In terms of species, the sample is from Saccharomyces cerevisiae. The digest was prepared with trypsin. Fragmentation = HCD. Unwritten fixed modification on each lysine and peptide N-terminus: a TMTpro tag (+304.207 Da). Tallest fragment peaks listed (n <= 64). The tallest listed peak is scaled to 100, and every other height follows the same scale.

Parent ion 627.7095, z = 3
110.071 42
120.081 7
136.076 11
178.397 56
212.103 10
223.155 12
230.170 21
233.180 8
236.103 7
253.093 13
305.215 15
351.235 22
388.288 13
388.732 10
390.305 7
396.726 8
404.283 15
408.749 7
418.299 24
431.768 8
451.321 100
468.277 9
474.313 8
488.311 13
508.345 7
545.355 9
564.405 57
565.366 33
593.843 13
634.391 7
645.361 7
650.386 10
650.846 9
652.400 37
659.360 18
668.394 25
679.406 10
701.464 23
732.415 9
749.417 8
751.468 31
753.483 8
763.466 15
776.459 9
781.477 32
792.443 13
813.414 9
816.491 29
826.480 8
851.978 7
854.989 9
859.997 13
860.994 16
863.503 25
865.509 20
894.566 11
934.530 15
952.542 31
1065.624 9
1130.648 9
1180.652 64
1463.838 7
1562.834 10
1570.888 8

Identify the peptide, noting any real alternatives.
  LFSVNSIDHIK - 99%

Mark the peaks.
110.071: immonium H; 120.081: immonium F; 253.093: internal DH; 305.215: whole tag; 351.235: y3++; 390.305: a1; 408.749: y4++; 418.299: b1; 451.321: y1; 564.405: y2; 565.366: b2; 634.391: b3-H2O; 650.846: b9-NH3++; 652.400: b3; 659.360: b9++; 701.464: y3; 732.415: y10++; 751.468: b4; 816.491: y4; 865.509: b5; 934.530: b6-H2O; 952.542: b6; 1065.624: b7; 1130.648: y7; 1180.652: b8

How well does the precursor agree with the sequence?
+2.7 ppm, based on a calculated m/z of 627.7078.

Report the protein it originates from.
SAGA complex/transcription factor TFIID complex subunit TAF5 (TAF5, P38129), residues 219 to 229.

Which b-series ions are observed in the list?
b1, b2, b3, b4, b5, b6, b7, b8 and b9.